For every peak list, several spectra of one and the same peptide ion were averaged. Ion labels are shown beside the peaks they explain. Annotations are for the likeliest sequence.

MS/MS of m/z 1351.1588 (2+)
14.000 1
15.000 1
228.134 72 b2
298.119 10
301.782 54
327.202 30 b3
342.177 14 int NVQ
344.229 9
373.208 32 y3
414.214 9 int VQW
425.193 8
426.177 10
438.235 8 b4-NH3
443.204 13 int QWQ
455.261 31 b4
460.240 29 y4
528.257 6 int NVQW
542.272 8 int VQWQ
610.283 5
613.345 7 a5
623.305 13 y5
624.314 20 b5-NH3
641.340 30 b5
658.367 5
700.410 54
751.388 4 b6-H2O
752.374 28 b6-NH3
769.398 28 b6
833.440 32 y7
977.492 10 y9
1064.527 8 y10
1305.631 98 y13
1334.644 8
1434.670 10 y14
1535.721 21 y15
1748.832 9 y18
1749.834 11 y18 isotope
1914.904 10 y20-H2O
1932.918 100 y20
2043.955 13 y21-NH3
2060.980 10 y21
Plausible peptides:
1) LNVQWQPSGGVTEPGSSGSPIYSPEK (prob. 0.99)
Modifications: none
Formula: C119H181N31O41
Theoretical neutral mass: 2700.3031 Da
Bonds covered: 15 of 25
Stretches of unproven order: L1-N2, P7-S8, G9-V11, P14-S16, G18-S19, P20-I21, P24-K26

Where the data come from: Organism(s): Escherichia coli. Dissociation method: HCD.